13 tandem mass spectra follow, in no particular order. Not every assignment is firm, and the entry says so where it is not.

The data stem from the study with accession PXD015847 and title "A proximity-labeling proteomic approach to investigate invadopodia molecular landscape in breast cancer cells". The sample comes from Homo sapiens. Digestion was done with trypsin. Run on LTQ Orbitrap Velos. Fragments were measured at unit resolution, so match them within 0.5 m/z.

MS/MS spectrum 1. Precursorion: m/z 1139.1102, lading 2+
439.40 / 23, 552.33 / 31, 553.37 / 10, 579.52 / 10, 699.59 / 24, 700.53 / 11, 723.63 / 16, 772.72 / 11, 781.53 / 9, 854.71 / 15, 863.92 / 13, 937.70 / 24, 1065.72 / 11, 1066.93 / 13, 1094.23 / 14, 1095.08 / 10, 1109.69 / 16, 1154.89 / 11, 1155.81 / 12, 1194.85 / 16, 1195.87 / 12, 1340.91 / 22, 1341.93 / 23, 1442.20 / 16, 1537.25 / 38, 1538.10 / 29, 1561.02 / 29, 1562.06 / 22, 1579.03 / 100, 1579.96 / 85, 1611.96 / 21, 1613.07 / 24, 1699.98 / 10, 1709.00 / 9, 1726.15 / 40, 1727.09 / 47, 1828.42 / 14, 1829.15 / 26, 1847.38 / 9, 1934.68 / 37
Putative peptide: [Delta:H(2)C(2)]-LGELLFPSSLAGETLGSFSGLR, probability 90%
Neutral mass: 2276.206 Da
Peak annotations:
439.40,b4
552.33,b5
553.37,b5+i
579.52,y5
699.59,b6
700.53,b6+i
723.63,y7
854.71,y17-18^2
863.92,y17^2
937.70,y9
1065.72,b10-18
1066.93,y10
1154.89,b11
1194.85,y12
1195.87,y12+i
1340.91,b13
1341.93,b13+i
1561.02,y16-18
1562.06,y16-18+i
1579.03,y16
1579.96,y16+i
1611.96,b16
1613.07,b16+i
1709.00,y17-17
1726.15,y17
1727.09,y17+i

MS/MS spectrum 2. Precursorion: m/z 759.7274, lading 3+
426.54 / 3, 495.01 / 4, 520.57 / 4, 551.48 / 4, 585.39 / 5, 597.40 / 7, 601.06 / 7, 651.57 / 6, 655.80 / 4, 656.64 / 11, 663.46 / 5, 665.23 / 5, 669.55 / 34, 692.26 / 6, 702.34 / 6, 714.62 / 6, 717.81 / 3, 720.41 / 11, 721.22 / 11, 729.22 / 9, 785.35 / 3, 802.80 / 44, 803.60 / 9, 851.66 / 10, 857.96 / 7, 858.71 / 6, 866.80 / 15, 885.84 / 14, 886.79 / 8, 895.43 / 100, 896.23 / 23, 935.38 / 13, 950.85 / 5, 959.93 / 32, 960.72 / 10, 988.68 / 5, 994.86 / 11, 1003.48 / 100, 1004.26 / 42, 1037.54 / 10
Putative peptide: DGVSEGQFQQ[Deamidated]VLHHELLAIR, probability 50% or DGVSEGQFQ[Deamidated]QVLHHELLAIR, probability 30% or DGVSEGQ[Deamidated]FQQVLHHELLAIR, probability 15%
Positional isomers that this scan does not fully resolve.
Neutral mass: 2276.160 Da
Peak annotations for the first candidate:
495.01,y8^2
551.48,y9^2
585.39,y5
601.06,y10^2
669.55,y17^3
714.62,y6
720.41,y12-18^2
729.22,y12^2
802.80,y13^2
851.66,y7
866.80,y14^2
895.43,y15^2
959.93,b17^2 or y16^2
988.68,y8
1003.48,y17^2

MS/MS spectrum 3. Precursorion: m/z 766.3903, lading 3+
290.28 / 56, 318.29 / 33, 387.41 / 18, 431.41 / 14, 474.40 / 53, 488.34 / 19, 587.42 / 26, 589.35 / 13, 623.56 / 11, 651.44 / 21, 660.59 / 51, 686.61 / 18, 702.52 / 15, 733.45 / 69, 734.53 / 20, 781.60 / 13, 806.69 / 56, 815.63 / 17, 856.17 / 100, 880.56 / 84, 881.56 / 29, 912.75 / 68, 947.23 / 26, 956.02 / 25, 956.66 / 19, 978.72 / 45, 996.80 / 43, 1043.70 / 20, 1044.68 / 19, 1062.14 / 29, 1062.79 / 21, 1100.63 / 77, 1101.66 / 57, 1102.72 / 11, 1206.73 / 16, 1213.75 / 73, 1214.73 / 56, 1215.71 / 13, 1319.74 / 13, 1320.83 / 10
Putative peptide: [Acetyl]-DRFQLTDC[Carbamidomethyl]QIYEVLSVIR, probability 80% or anything else, probability 20%
Neutral mass: 2296.149 Da
Peak annotations:
387.41,y3
474.40,y4
587.42,y5
589.35,b4
651.44,b10-18^2
660.59,b10^2
686.61,y6
702.52,b5
806.69,b12^2
815.63,y7
856.17,b13^2
912.75,b14^2
947.23,b15-18^2
956.02,b15^2
978.72,y8
996.80,b16-18^2
1206.73,b9
1319.74,b10
1320.83,b10+i

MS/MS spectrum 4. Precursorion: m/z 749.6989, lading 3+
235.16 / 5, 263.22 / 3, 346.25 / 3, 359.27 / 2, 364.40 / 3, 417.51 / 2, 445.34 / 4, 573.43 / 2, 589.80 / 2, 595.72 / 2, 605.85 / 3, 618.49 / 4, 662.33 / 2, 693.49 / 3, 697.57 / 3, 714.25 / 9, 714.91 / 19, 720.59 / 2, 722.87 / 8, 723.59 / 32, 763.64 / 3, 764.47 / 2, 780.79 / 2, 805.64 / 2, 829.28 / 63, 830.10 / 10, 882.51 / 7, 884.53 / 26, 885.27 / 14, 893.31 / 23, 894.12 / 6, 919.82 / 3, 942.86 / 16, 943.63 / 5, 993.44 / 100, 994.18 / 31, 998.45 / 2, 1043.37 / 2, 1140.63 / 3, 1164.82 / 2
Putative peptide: YVTVQPYTSQS[Formyl]KDEIGFEK, probability 15% or YVTVQPYTS[Formyl]QSKDEIGFEK, probability 15% or YVTVQPYT[Formyl]SQSKDEIGFEK, probability 5% or anything else, probability 65%
Positional isomers that this scan does not fully resolve.
Neutral mass: 2246.075 Da
Peak annotations for the first candidate:
235.16,a2
263.22,b2
346.25,b3-18
445.34,b4-18
573.43,b5-18
763.64,b13^2
829.28,y14^2
884.53,b15^2
893.31,y15^2
942.86,y16^2
993.44,y17^2

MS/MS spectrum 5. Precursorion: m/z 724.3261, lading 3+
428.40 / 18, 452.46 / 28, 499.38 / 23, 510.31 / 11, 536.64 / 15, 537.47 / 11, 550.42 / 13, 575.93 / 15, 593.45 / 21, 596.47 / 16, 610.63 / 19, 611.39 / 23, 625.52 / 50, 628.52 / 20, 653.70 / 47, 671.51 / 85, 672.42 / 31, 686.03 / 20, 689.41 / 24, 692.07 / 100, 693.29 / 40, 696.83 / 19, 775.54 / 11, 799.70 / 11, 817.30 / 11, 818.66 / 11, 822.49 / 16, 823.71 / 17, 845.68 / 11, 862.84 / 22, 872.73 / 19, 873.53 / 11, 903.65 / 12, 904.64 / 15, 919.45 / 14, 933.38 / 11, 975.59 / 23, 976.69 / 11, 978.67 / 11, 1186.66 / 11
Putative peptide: ASGDKET[Phospho]PPAEGEGHEAPIAK, probability 25% or AS[Phospho]GDKETPPAEGEGHEAPIAK, probability 25% or anything else, probability 50%
Positional isomers that this scan does not fully resolve.
Neutral mass: 2169.956 Da
Peak annotations for the first candidate:
428.40,y4
499.38,y5
628.52,y6
653.70,y13^2
671.51,b7-98
672.42,b7-98+i
692.07,precursor-98^3
822.49,y8
823.71,b17-98^2
978.67,y18^2

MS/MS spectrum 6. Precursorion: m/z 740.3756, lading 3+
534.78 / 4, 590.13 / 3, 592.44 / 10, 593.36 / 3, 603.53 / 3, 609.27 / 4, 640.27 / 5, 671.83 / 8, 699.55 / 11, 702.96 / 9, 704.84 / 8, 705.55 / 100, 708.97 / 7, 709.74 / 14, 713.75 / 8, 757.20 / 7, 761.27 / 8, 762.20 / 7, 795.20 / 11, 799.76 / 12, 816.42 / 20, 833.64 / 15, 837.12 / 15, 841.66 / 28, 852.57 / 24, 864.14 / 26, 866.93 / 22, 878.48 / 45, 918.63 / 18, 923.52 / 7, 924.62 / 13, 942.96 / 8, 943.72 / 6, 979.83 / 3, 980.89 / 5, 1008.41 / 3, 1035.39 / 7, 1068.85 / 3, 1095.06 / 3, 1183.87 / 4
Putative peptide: LFTFQFNNLGNTD[Carbamidomethyl]INYIK, probability 20% or [Carbamidomethyl]-LFTFQFNNLGNTDINYIK, probability 10% or anything else, probability 70%
Positional isomers that this scan does not fully resolve.
Neutral mass: 2218.105 Da
Peak annotations for the first candidate:
699.55,b12^2
923.52,y7

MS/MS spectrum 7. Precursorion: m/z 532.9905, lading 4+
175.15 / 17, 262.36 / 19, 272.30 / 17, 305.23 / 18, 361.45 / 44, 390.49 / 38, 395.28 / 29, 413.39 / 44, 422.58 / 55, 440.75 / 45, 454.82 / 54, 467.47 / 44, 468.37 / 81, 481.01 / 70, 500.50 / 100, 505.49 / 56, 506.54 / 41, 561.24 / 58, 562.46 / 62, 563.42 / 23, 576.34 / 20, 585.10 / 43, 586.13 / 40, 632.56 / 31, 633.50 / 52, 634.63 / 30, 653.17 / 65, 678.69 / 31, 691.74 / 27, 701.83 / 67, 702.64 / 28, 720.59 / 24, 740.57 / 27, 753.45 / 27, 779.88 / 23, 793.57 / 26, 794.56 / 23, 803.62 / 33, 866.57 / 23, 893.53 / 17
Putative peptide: no reliable match
Neutral mass: 2127.933 Da

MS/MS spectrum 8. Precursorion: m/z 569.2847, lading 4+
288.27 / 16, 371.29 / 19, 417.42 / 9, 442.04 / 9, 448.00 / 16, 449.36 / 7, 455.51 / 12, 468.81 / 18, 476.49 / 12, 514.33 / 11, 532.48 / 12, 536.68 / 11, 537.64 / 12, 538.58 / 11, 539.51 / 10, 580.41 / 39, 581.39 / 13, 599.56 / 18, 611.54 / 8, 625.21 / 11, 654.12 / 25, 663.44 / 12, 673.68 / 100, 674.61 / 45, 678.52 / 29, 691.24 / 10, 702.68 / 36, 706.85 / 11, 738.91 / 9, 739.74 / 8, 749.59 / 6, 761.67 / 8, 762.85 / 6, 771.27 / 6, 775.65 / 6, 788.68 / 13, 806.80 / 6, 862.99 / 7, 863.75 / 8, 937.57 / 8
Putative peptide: EKYELAH[Carbamidomethyl]PPEEWKYELR, probability 35% or EKYELAHPPE[Carbamidomethyl]EWKYELR, probability 15% or EKYELAHPPEE[Carbamidomethyl]WKYELR, probability 15% or EKYELAHPPEEWK[Carbamidomethyl]YELR, probability 5% or anything else, probability 30%
Positional isomers that this scan does not fully resolve.
Neutral mass: 2273.110 Da
Peak annotations for the first candidate:
288.27,y2
417.42,y3
448.00,y6^2
580.41,y4
581.39,y4+i
625.21,y9^2
663.44,b5
673.68,y10^2
691.24,b11^2
771.27,y11^2
806.80,y12^2
862.99,y13^2

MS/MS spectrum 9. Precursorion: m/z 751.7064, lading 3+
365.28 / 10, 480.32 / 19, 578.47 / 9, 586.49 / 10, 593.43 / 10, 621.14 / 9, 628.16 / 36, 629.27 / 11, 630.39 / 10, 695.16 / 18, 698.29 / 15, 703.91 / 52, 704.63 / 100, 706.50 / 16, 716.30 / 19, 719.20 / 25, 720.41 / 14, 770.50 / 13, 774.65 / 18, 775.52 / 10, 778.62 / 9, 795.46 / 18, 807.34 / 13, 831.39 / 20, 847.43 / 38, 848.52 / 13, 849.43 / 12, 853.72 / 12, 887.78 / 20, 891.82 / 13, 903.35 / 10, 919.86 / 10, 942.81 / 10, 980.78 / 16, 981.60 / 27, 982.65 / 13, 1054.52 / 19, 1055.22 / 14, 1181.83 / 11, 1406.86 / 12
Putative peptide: [Carbamidomethyl]-C[Carbamidomethyl]IEC[Carbamidomethyl]VQPQSLQFIIDAFK, probability 35% or C[Carbamidomethyl]IE[Carbamidomethyl]C[Carbamidomethyl]VQPQSLQFIIDAFK, probability 35% or anything else, probability 30%
Positional isomers that this scan does not fully resolve.
Neutral mass: 2252.097 Da
Peak annotations for the first candidate:
365.28,y3
480.32,y4
593.43,y5
628.16,b10-18^2
695.16,y12-18^2
703.91,y12^2
706.50,y6
774.65,b12^2
831.39,b13^2
847.43,b6
848.52,b6+i
887.78,b14^2
980.78,b16^2
981.60,y8
982.65,y8+i
1181.83,y10
1406.86,y12

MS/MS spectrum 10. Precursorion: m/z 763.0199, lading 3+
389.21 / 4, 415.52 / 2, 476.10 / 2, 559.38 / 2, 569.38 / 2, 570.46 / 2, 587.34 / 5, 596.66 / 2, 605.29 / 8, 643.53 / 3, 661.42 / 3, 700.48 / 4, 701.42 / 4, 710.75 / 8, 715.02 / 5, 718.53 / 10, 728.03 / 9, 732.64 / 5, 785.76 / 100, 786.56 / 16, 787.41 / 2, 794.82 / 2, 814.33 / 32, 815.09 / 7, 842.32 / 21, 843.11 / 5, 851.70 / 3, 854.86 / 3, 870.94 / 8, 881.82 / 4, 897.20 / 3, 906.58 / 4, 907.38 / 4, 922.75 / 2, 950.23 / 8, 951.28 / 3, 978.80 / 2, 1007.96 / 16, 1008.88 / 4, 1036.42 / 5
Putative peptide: [Carbamidomethyl]-SEDSELPPQTASEAPSEGSRR, probability 25% or SE[Carbamidomethyl]DSELPPQTASEAPSEGSRR, probability 10% or anything else, probability 65%
Positional isomers that this scan does not fully resolve.
Neutral mass: 2286.038 Da
Peak annotations for the first candidate:
389.21,b3
605.29,b5
718.53,b6
728.03,y14-18^2
785.76,y15^2
842.32,y16^2 or b16^2
906.58,y17^2
950.23,y18^2
1007.96,y19^2

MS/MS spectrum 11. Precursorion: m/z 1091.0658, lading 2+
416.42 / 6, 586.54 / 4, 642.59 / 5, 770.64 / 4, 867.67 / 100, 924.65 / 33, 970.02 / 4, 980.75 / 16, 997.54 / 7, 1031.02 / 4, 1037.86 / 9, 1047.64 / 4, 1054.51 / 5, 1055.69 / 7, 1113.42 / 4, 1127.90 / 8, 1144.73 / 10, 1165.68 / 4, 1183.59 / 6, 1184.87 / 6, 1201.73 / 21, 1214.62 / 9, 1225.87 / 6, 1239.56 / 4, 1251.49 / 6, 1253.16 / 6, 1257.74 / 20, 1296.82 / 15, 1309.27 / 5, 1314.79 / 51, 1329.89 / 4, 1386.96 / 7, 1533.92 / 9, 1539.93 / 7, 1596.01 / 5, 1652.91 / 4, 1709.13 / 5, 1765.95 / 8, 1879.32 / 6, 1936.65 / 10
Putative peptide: ELFEEFD[Carbamidomethyl]SFLPGAIIGIAR, probability 50% or ELFEE[Carbamidomethyl]FDSFLPGAIIGIAR, probability 10% or ELFE[Carbamidomethyl]EFDSFLPGAIIGIAR, probability 10% or [Carbamidomethyl]-ELFEEFDSFLPGAIIGIAR, probability 5% or anything else, probability 25%
Positional isomers that this scan does not fully resolve.
Neutral mass: 2180.117 Da
Peak annotations for the first candidate:
416.42,y4
642.59,y6
770.64,y8
867.67,y9
970.02,y17^2
980.75,y10
1054.51,b8
1127.90,y11
1183.59,b9-18
1201.73,b9
1214.62,y12
1296.82,b10-18
1314.79,b10
1386.96,y13
1533.92,y14
1539.93,b13
1652.91,b14
1765.95,b15

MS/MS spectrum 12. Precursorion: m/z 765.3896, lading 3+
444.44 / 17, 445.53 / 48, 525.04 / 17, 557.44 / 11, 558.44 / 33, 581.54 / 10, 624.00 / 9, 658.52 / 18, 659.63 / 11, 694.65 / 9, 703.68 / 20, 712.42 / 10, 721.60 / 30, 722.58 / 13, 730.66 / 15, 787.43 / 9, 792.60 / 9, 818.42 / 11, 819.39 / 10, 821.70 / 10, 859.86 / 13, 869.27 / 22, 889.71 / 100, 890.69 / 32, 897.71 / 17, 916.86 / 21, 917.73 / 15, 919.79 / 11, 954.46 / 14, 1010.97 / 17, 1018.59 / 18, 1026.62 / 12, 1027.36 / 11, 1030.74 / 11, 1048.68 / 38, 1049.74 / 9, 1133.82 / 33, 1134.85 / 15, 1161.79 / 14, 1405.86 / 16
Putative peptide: [Acetyl]-SLSQSFENLLDEPAYGLIQK, probability 35% or anything else, probability 65%
Neutral mass: 2293.147 Da
Peak annotations:
445.53,y8^2
525.04,b9^2
558.44,y5
581.54,b10^2
624.00,y11^2
694.65,b12-18^2
703.68,b12^2
721.60,y6
722.58,y6+i
787.43,b14^2
792.60,y7
869.27,b15^2
889.71,y8
890.69,y8+i
897.71,b16^2
1010.97,b18^2
1018.59,y9
1026.62,y18^2
1030.74,b9-18
1048.68,b9
1049.74,b9+i
1133.82,y10
1134.85,y10+i
1161.79,b10
1405.86,b12

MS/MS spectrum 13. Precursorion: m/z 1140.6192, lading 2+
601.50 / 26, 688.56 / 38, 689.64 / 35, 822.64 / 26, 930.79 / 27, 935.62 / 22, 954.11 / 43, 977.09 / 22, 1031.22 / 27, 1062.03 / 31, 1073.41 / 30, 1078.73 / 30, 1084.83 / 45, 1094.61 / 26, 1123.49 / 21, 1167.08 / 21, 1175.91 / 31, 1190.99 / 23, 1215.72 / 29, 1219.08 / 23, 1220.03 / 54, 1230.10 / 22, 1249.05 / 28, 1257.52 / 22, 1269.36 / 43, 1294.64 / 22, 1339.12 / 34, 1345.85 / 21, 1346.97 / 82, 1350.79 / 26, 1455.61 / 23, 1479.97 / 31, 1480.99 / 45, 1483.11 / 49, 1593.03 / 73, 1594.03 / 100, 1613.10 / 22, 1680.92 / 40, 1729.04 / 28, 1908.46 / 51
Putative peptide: [Formyl]-NLAGPVEIIGNIMEISNLLNK, probability 40% or anything else, probability 60%
Neutral mass: 2279.224 Da
Peak annotations:
601.50,y5
688.56,y6
822.64,b8
930.79,y8
935.62,b9
1345.85,y12
1350.79,b13
1479.97,b14
1593.03,b15